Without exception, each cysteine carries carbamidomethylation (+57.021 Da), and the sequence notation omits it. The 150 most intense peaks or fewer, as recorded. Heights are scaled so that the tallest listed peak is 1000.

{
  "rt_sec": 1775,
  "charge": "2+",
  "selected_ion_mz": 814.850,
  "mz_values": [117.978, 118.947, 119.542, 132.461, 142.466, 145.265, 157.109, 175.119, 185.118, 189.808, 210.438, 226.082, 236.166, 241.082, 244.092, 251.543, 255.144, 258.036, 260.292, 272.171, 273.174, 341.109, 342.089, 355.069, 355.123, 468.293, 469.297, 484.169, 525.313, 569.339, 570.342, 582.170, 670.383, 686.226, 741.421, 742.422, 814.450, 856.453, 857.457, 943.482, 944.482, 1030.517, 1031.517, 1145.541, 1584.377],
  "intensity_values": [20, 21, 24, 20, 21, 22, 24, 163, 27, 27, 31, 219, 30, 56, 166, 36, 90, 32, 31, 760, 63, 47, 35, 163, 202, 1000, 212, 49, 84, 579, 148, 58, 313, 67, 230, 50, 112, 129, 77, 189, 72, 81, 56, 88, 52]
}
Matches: {"[Gln->pyro-Glu]-QENEDSSDATTPVPR": "near certain"}
Share of listed intensity explained: 86%
Cleavages seen: 12 of 14
Protein match: Nuclear factor related to kappa-B-binding protein (NFRKB, Q6P4R8)
Location: 489-503
Taxon: Homo sapiens
Observed mass: 1627.685 Da
What each peak is: y4 = 468.293, y2 = 272.171, y5 = 569.339, y6 = 670.383, y7 = 741.421, internal EN-H2O = 226.082, y4 isotope = 469.297, b3 = 355.123, y9 = 943.482, internal EN = 244.092, y1 = 175.119, y5 isotope = 570.342, y8 = 856.453, y2-NH3 = 255.144, y11 = 1145.541, y10 = 1030.517, y8 isotope = 857.457, y9 isotope = 944.482, b6 = 686.226, y2 isotope = 273.174, b5-NH3 = 582.170, b2 = 241.082, y10 isotope = 1031.517, y7 isotope = 742.422, b4 = 484.169, y1-H2O = 157.109

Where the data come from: The analysed material came from Homo sapiens. Digestion: trypsin. Peptides were fragmented with HCD.